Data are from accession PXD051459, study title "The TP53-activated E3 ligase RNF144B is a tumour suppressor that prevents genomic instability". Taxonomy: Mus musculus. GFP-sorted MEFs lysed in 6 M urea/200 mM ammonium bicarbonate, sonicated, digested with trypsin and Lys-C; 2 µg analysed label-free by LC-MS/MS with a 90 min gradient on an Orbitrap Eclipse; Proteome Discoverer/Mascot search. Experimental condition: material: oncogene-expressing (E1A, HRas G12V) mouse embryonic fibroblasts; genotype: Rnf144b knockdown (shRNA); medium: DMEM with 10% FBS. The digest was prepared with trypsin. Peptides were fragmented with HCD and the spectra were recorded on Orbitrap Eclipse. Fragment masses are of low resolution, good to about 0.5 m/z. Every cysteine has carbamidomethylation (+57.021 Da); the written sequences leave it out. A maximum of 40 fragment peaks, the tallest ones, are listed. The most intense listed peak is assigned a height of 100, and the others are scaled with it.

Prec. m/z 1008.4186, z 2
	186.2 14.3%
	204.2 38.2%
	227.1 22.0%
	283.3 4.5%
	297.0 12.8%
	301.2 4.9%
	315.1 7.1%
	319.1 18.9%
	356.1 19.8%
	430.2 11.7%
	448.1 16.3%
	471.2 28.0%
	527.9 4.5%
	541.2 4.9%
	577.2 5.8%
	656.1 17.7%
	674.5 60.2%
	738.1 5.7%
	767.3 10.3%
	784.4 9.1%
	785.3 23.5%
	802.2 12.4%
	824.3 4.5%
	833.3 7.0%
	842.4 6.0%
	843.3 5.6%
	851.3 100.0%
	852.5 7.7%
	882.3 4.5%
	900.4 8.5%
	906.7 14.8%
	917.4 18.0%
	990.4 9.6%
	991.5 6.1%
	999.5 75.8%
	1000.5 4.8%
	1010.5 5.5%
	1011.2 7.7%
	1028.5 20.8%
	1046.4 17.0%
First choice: EGQPEEDGKEDQPEEDGK, confident, 99%
Theoretical neutral mass: 2014.8240 Da
Bond coverage: 10 of 17
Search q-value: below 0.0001
From protein: High mobility group nucleosome-binding domain-containing protein 5 (Hmgn5, Q9JL35)
Position in protein: 309-326
Organism: Mus musculus
Order not shown by the fragments: E1-Q3, P4-E5, E6-D7, G8-K9, Q12-P13, G17-K18
Peak assignments:
204.2	y2
319.1	y3
448.1	y4
577.2	y5
802.2	y7
917.4	y8
1046.4	y9
851.3	y15++
315.1	b3
541.2	b5
785.3	b7
301.2	y3-H2O
430.2	y4-H2O
900.4	y8-NH3
297.0	b3-H2O
767.3	b7-H2O
824.3	b8-H2O
999.5	precursor-H2O++